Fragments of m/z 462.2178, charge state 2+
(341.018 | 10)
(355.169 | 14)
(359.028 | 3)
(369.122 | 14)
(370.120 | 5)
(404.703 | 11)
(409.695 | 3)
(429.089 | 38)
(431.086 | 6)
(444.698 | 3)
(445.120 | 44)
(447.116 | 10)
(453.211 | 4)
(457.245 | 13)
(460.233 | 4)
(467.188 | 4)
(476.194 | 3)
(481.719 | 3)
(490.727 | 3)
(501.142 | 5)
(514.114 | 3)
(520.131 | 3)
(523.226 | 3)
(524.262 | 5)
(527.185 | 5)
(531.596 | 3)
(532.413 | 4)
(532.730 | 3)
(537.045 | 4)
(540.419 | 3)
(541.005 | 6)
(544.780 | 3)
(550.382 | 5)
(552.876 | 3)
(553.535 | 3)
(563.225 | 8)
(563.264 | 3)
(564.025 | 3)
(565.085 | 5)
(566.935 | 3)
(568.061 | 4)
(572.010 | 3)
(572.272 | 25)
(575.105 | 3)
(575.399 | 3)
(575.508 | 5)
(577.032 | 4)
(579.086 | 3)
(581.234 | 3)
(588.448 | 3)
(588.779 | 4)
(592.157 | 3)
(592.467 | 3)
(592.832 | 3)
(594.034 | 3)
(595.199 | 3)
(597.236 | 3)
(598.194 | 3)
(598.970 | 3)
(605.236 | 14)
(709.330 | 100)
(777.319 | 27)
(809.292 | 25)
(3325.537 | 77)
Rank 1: DVHDFYK - 0.99
Theoretical neutral mass: 922.4185 Da
Precursor error: +2.8 ppm
Matched intensity: 34%
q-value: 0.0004
From protein: Ribonuclease R (rnr, Q185A2)
Fragment ions: y5++ at 355.169, y6++ at 404.703, prec-H2O++ at 453.211, y3 at 457.245, b4 at 467.188, internal HDFY at 563.225, y4 at 572.272, y5 at 709.330, b6 at 777.319

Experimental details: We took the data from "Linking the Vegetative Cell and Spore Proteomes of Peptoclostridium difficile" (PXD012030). The sample originates from Clostridioides difficile 630. The sample: strain: 630; method: 15N metabolic labelling; ZIC-HILIC fractionation; nanoLC FT-ICR MS/MS. Enzymatic digestion was performed using trypsin.